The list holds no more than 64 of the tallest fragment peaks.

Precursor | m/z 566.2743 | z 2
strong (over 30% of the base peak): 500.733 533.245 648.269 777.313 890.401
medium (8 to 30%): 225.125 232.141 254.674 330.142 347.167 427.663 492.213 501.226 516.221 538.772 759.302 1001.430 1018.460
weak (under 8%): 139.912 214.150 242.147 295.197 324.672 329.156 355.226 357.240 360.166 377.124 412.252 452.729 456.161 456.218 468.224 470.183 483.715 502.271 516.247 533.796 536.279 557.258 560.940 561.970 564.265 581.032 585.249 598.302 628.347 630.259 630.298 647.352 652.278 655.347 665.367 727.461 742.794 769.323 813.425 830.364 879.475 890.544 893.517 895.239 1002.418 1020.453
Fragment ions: 232.141 is y2 | 347.167 is y3 | 533.245 is y4 | 648.269 is y5 | 777.313 is y6 | 890.401 is y7 | 1018.460 is y8 | 242.147 is b2 | 329.156 is y3-H2O | 330.142 is y3-NH3 | 516.221 is y4-NH3 | 630.259 is y5-H2O | 759.302 is y6-H2O | 1001.430 is y8-NH3 | 500.733 is y8-H2O^2 | 501.226 is y8-NH3^2 | 225.125 is b2-NH3
Suggested sequence: IQLEDWN[Deamidated]GR
Confidence in the match: secure, 98%
Competing matches: none found
Molecular formula: C49H74N14O17 | Precursor error: -1.4 ppm | Bond coverage: 7 of 8 | Observed mass: 1130.534 Da | Order taken from the database: G8-R9

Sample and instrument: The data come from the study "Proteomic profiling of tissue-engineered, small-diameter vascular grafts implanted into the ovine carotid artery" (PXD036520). Organism of origin: Ovis aries. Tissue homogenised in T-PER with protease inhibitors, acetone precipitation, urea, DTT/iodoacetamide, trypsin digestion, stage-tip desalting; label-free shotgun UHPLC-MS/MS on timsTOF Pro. The peptides result from digestion with trypsin. MS/MS acquired on timsTOF Pro.